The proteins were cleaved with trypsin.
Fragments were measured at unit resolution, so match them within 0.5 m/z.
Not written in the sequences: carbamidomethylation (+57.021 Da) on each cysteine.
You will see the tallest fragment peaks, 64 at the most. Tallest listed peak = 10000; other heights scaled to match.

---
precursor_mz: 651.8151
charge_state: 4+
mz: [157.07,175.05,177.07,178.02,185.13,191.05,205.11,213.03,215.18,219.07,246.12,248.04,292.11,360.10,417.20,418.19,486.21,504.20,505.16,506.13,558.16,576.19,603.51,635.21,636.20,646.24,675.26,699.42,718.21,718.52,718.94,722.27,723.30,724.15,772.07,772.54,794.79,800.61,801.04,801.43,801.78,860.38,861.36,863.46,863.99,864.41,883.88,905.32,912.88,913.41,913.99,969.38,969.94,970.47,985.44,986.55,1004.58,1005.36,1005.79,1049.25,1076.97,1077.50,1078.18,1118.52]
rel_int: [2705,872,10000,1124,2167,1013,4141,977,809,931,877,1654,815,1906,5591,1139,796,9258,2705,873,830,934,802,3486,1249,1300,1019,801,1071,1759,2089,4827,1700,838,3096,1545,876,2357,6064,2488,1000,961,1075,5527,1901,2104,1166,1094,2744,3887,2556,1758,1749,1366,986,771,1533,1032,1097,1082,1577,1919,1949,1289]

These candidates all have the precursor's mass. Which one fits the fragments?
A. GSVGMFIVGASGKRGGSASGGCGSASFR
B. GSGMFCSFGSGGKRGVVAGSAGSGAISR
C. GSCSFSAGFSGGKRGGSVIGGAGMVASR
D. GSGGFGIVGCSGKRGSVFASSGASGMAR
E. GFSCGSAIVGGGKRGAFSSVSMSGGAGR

The answer is GFSCGSAIVGGGKRGAFSSVSMSGGAGR, option E. Per candidate, the matched b and y ions number 3 for A, 5 for B, 4 for C, 6 for D and 20 for E.

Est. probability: 99%
Peak labels: 157.07 (y1-18), 175.05 (y1), 177.07 (a2), 205.11 (b2), 292.11 (b3), 360.10 (y4), 417.20 (y5), 418.19 (y5 M+1), 486.21 (y6-18), 504.20 (y6), 505.16 (y6 M+1), 576.19 (y19^3), 635.21 (y7), 636.20 (y7 M+1), 722.27 (y8), 723.30 (y8 M+1), 772.07 (y25^3), 801.04 (y26^3), 861.36 (b9-18), 863.46 (y19^2), 913.41 (y20^2), 969.38 (y21^2), 985.44 (b21^2), 1077.50 (y24^2)